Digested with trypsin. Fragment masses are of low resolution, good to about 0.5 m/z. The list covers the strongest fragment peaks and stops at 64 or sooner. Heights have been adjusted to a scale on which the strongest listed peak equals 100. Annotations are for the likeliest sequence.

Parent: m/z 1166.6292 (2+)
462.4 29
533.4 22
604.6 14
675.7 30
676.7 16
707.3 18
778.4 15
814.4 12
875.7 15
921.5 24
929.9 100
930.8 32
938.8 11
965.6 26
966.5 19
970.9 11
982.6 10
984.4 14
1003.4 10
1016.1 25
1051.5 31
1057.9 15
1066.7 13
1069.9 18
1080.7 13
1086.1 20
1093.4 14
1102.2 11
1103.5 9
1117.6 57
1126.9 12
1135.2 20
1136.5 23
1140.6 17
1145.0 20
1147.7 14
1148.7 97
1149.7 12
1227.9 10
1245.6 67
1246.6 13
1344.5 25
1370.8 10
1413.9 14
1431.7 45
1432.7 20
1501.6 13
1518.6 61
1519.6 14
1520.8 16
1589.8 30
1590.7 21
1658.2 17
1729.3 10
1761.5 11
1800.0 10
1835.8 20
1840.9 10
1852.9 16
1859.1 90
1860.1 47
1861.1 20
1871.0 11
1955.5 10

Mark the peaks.
y4 at 462.4 | y5 at 533.4 | y6 at 604.6 | b9 at 814.4 | y9 at 875.7 | y19++ at 929.9 | y20++ at 965.6 | y10 at 1003.4 | y21++ at 1016.1 | y22++ at 1066.7 | y11 at 1117.6 | y12 at 1245.6 | y12 isotope at 1246.6 | y13 at 1344.5 | y14 at 1431.7 | y14 isotope at 1432.7 | y15 at 1518.6 | y15 isotope at 1519.6 | y16 at 1589.8 | y16 isotope at 1590.7 | b19 at 1800.0 | y19-H2O at 1840.9 | b20-H2O at 1852.9 | y19 at 1859.1 | y19 isotope at 1860.1 | b20 at 1871.0

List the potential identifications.
VTTTAPTAASSVQNQSIAAATLTK
Chance of being right: 0.99

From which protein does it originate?
SAP domain-containing protein (M408DRAFT_328236, A0A0C3AEF5), residues 75 to 98.

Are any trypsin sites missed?
None were missed.